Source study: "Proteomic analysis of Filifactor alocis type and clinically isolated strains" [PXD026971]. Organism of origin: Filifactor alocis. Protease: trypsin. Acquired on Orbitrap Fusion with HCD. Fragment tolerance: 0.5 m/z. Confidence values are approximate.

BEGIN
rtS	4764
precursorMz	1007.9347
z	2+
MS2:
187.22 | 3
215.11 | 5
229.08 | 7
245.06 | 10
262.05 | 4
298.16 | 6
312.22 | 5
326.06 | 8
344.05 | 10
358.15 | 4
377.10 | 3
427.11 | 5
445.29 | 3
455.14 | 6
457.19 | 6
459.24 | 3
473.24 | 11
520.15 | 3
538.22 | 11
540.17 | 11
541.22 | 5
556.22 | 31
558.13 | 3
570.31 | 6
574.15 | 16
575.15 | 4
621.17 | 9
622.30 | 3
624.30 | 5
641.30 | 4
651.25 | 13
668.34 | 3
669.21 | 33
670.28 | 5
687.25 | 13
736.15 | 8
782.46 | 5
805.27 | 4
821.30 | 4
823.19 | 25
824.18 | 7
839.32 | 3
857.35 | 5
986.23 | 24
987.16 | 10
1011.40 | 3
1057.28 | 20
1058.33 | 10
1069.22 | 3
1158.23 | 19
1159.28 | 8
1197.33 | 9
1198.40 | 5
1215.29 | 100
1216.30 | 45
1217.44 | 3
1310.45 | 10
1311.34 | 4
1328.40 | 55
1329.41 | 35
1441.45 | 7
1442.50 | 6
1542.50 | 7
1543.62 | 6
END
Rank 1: EDVETIIGTAYSDDEDDK, probability 0.99
Share of listed intensity explained: 81%
Measured neutral mass: 2013.855 Da
Order taken from the database: E1-V3, D14-E15, D17-K18
Fragment matches:
- 245.06: b2+ or y2-NH3+
- 262.05: y2+
- 326.06: b3-H2O+
- 344.05: b3+
- 377.10: y3+
- 455.14: b4-H2O+
- 473.24: b4+
- 556.22: b5-H2O+
- 574.15: b5+
- 575.15: b5+ isotope
- 621.17: y5+
- 622.30: y5+ isotope
- 669.21: b6-H2O+
- 670.28: b6-H2O+ isotope
- 687.25: b6+
- 736.15: y6+
- 805.27: y7-H2O+
- 823.19: y7+
- 824.18: y7+ isotope
- 839.32: b8-H2O+
- 857.35: b8+
- 986.23: y8+
- 987.16: y8+ isotope
- 1011.40: b10-H2O+
- 1057.28: y9+
- 1058.33: y9+ isotope
- 1158.23: y10+
- 1159.28: y10+ isotope
- 1197.33: y11-H2O+
- 1215.29: y11+
- 1216.30: y11+ isotope
- 1310.45: y12-H2O+
- 1328.40: y12+
- 1329.41: y12+ isotope
- 1441.45: y13+
- 1442.50: y13+ isotope
- 1542.50: y14+
- 1543.62: y14+ isotope